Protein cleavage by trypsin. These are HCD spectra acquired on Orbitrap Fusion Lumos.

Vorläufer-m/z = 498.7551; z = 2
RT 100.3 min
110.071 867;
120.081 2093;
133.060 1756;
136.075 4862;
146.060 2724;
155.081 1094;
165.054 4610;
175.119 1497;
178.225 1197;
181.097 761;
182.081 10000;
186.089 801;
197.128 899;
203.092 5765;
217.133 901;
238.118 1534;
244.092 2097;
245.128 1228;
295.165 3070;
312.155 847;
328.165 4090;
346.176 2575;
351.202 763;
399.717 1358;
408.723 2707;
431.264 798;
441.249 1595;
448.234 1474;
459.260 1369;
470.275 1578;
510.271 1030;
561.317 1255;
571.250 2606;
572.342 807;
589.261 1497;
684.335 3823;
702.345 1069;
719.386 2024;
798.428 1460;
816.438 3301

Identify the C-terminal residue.
Tyrosine, Y.

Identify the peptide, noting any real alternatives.
DQPFTILY (confidence 98%)

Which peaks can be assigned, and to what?
F immonium	120.081
Y immonium	136.075
y1	182.081
b2	244.092
y2	295.165
int. PFT-H2O	328.165
int. PFT	346.176
int. PFTI	459.260
b5-H2O	571.250
int. PFTIL	572.342
b5	589.261
b6-H2O	684.335
b6	702.345

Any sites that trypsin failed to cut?
No, none.

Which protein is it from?
Fibulin-5 (FBLN5, Q9UBX5), residues 343 to 350.